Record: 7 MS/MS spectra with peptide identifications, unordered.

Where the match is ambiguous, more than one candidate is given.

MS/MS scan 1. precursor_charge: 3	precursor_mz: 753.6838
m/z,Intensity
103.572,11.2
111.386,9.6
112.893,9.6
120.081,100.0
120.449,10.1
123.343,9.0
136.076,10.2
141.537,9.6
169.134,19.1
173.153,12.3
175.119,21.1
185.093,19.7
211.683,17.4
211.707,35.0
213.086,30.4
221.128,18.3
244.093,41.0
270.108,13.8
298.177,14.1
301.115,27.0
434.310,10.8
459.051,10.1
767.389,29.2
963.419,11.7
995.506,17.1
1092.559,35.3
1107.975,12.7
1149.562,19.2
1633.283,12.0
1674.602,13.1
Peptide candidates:
- NGESDYPVTFGPDIMNYLAR [90%]
Fragment assignments: 120.081 F immonium | 136.076 Y immonium | 175.119 y1+ | 185.093 internal PD-CO | 213.086 internal PD | 270.108 internal GPD | 298.177 internal PVT | 301.115 b3+ | 767.389 y6+ | 963.419 b9+ | 995.506 y8+ | 1092.559 y9+ | 1149.562 y10+

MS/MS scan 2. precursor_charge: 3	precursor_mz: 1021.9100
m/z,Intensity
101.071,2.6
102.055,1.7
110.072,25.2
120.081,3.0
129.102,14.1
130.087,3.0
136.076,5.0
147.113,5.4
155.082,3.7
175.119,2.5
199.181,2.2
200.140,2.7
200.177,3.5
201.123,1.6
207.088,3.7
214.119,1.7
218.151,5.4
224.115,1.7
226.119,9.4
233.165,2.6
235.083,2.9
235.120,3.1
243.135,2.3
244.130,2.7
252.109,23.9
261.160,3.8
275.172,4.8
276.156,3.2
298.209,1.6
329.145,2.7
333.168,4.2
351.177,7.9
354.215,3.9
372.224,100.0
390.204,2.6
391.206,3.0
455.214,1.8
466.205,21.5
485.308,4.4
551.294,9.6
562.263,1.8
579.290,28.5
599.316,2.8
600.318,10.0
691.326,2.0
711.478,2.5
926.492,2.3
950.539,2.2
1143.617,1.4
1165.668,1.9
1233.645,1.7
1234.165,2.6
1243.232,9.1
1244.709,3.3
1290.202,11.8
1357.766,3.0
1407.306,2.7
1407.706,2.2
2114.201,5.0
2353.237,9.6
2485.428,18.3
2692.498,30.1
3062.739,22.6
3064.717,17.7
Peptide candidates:
- HNVDIPHIVLAWYLARPEIDILIPGAK [99%]
Fragment assignments: 102.055 E immonium | 110.072 H immonium | 129.102 y1-H2O+ | 130.087 y1-NH3+ | 136.076 Y immonium | 147.113 y1+ | 155.082 internal PG | 200.140 y2-H2O+ | 201.123 y2-NH3+ | 214.119 internal NV | 218.151 y2+ | 224.115 a2+ | 226.119 internal PGA | 235.083 b2-NH3+ | 235.120 internal PH | 243.135 internal EI | 252.109 b2+ | 275.172 y3+ | 329.145 internal NVD | 333.168 b3-H2O+ | 351.177 b3+ | 354.215 y4-H2O+ | 372.224 y4+ | 455.214 internal PEID | 466.205 b4+ | 485.308 y5+ | 551.294 a5+ | 562.263 b5-NH3+ | 579.290 b5+ | 711.478 y7+ | 926.492 b8+ | 1165.668 y11+ | 1243.232 y22++ | 1290.202 b22++ | 2353.237 b20+ | 2485.428 y22+ | 2692.498 b23+

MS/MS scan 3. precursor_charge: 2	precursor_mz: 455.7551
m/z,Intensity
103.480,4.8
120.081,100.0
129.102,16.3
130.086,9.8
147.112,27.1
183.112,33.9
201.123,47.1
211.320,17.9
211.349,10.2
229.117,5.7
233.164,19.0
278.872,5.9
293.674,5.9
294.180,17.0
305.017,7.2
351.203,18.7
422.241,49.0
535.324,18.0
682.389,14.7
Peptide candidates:
- EVFIAGFK [99%]
Fragment assignments: 120.081 F immonium | 129.102 y1-H2O+ | 130.086 y1-NH3+ | 147.112 y1+ | 201.123 a2+ | 229.117 b2+ | 294.180 y2+ | 351.203 y3+ | 422.241 y4+ | 535.324 y5+ | 682.389 y6+

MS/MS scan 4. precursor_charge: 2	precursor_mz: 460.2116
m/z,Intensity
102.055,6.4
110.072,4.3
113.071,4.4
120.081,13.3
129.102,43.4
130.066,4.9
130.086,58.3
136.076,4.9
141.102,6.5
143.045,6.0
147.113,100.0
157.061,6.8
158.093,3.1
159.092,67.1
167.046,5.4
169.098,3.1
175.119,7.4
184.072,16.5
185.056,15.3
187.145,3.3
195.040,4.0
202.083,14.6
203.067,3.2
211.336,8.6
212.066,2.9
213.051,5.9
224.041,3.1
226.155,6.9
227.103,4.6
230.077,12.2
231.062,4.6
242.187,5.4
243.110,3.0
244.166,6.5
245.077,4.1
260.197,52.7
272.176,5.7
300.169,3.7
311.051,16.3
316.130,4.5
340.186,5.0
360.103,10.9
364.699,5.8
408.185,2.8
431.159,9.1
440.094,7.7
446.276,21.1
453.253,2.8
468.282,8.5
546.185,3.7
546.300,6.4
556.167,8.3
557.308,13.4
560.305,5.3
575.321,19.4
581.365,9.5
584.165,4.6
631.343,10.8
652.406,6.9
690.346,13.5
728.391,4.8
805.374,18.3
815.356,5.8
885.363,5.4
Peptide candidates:
- NDDEWLK [99%]
Fragment assignments: 102.055 E immonium | 129.102 y1-H2O+ | 130.086 y1-NH3+ | 147.113 y1+ | 159.092 W immonium | 202.083 a2+ | 203.067 internal DD-CO | 212.066 b2-H2O+ | 213.051 b2-NH3+ | 230.077 b2+ | 231.062 internal DD | 242.187 y2-H2O+ | 245.077 internal DE | 260.197 y2+ | 272.176 internal WL-CO | 300.169 internal WL | 316.130 internal EW | 360.103 internal DDE | 431.159 internal DEW | 446.276 y3+ | 546.185 internal DDEW | 557.308 y4-H2O+ | 575.321 y4+ | 690.346 y5+ | 805.374 y6+

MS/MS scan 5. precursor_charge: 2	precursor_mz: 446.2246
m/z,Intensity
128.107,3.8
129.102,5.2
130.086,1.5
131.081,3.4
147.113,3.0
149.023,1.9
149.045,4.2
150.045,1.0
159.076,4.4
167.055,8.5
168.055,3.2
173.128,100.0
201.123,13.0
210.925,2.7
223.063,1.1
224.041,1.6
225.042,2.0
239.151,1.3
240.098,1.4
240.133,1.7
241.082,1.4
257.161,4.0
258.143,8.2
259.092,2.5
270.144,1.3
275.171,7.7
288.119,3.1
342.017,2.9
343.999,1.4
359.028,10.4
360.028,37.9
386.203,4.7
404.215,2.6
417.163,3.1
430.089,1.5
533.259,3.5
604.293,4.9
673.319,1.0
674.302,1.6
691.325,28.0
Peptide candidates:
- SLSAEEQK [99%]
Fragment assignments: 129.102 y1-H2O+ | 130.086 y1-NH3+ | 131.081 internal SA-CO | 147.113 y1+ | 159.076 internal SA | 173.128 a2+ | 201.123 b2+ | 241.082 internal EE-H2O | 257.161 y2-H2O+ | 258.143 y2-NH3+ | 259.092 internal EE | 270.144 b3-H2O+ | 275.171 y2+ | 288.119 internal SAE | 386.203 y3-H2O+ | 404.215 y3+ | 417.163 internal SAEE | 533.259 y4+ | 604.293 y5+ | 673.319 y6-H2O+ | 674.302 y6-NH3+ | 691.325 y6+

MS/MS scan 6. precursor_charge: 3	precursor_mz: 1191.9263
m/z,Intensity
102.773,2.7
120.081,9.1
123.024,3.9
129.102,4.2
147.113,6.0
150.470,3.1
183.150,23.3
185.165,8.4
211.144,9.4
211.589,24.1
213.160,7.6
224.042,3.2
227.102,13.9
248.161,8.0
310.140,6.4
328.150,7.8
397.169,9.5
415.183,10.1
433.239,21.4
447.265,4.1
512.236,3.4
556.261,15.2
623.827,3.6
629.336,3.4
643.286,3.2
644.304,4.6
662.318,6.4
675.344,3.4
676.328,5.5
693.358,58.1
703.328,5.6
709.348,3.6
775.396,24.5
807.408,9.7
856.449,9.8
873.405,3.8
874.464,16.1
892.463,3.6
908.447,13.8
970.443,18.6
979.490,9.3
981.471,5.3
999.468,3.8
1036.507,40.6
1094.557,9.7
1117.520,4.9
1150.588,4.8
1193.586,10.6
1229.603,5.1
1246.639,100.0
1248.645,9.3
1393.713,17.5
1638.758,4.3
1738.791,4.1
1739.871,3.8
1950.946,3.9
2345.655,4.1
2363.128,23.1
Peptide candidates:
- IVFSSSATVYGVPETSPITEDFPLGATNPYGQTK [90%]
Fragment assignments: 120.081 F immonium | 129.102 y1-H2O+ | 147.113 y1+ | 183.150 internal PI-CO | 185.165 a2+ | 211.144 internal PI | 213.160 b2+ | 227.102 internal PE | 248.161 y2+ | 310.140 internal PET-H2O | 328.150 internal PET | 415.183 internal PETS | 433.239 y4+ | 447.265 b4+ | 512.236 internal PETSP | 556.261 internal PITED | 623.827 y12++ | 675.344 y6-H2O+ | 676.328 y6-NH3+ | 693.358 y6+ | 703.328 internal PITEDF | 775.396 b8-H2O+ | 807.408 y7+ | 874.464 b9-H2O+ | 908.447 y8+ | 979.490 y9+ | 1036.507 y10+ | 1094.557 b11-H2O+ | 1246.639 y12+ | 1393.713 y13+ | 2363.128 y22+

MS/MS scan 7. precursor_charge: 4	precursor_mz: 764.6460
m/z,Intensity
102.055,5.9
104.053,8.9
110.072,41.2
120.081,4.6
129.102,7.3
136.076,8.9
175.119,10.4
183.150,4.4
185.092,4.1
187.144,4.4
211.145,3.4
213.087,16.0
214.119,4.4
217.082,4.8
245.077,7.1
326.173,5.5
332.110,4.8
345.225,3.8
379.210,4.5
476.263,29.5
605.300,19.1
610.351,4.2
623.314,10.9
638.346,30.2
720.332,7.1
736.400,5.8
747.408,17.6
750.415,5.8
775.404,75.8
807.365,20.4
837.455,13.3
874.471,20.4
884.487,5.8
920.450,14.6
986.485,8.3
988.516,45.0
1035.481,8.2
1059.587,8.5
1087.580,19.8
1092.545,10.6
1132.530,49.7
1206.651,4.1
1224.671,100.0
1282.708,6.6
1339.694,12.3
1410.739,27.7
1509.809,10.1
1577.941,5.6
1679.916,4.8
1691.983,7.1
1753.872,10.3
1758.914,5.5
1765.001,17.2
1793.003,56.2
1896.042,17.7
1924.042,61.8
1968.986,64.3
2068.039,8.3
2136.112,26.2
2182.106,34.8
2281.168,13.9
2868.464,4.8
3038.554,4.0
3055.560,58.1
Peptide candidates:
- RPMGPVHVNVPLREPLMPDLSDEPFGR [99%]
Fragment assignments: 102.055 E immonium | 104.053 M immonium | 110.072 H immonium | 120.081 F immonium | 175.119 y1+ | 183.150 internal PL-CO | 185.092 internal PD-CO | 211.145 internal PL | 213.087 internal PD | 214.119 internal VN | 217.082 internal DE-CO | 245.077 internal DE | 326.173 internal PDL | 332.110 internal SDE | 379.210 y3+ | 476.263 y4+ | 605.300 y5+ | 610.351 a6+ | 638.346 b6+ | 720.332 y6+ | 747.408 a7+ | 750.415 b20+++ | 775.404 b7+ | 807.365 y7+ | 874.471 b8+ | 920.450 y8+ | 988.516 b9+ | 1035.481 y9+ | 1059.587 a10+ | 1087.580 b10+ | 1132.530 y10+ | 1679.916 b15+ | 1765.001 a16+ | 1793.003 b16+ | 1896.042 a17+ | 1924.042 b17+ | 1968.986 y17+ | 2068.039 y18+ | 2136.112 b19+ | 2182.106 y19+ | 2281.168 y20+ | 3055.560 precursor+

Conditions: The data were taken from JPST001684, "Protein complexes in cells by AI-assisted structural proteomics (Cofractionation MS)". organism=Bacillus subtilis subsp. subtilis str. 168. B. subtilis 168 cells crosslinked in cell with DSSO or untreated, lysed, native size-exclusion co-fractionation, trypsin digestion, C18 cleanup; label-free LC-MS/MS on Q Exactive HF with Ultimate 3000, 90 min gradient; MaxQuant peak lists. The protease used was trypsin.